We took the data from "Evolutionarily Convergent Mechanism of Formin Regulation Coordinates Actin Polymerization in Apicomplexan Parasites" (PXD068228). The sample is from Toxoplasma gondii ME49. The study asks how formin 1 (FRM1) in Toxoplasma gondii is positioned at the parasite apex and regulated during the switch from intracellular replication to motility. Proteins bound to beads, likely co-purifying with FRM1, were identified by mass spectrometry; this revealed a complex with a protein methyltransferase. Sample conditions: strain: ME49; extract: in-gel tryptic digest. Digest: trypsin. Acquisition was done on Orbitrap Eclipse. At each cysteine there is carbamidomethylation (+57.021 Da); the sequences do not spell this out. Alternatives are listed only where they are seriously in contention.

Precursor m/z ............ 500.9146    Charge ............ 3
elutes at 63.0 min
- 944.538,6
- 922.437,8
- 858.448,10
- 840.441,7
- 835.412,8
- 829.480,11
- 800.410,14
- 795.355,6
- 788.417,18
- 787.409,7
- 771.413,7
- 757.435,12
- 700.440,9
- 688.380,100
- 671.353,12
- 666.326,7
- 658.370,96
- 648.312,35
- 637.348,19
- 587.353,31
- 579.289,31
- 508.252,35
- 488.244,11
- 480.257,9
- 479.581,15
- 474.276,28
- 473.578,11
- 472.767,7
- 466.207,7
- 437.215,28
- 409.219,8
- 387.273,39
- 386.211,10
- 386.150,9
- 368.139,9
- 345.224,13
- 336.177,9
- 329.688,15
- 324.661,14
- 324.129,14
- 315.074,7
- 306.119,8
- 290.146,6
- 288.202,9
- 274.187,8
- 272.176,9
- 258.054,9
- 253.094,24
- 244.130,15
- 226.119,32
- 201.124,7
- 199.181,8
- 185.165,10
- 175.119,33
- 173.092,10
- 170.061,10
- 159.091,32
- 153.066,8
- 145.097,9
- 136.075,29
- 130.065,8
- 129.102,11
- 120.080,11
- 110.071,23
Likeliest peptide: HDAIAASM[Oxidation]WDLVR (99%)
Modifications: oxidation on M8; Formula: C65H101N19O20S; Calculated monoisotopic mass: 1499.7191 Da; Mass error: +1.9 ppm; Bonds covered: 10 of 12; Protein: Eukaryotic translation initiation factor 3 subunit C (TGME49_294620, S8GL66); Location: 515-527; Taxon: Toxoplasma gondii; Observed mass: 1499.722 Da; Residues whose order the peaks leave open: H1-D2, W9-D10
Assignments: 110.071 H immonium; 159.091 W immonium; 175.119 y1; 253.094 b2; 274.187 y2; 290.146 b6²⁺; 306.119 b3-H2O; 324.129 b3; 324.661 b7-H2O²⁺; 336.177 y5-NH3²⁺; 387.273 y3; 409.219 a4; 437.215 b4; 479.581 precursor-CH4SO³⁺; 480.257 a5; 488.244 y8-H2O²⁺; 508.252 b5; 579.289 b6; 648.312 b7-H2O; 666.326 b7; 671.353 y5-NH3; 688.380 y5; 771.413 y6-CH4SO; 795.355 b8-H2O; 835.412 y6; 858.448 y7-CH4SO; 922.437 y7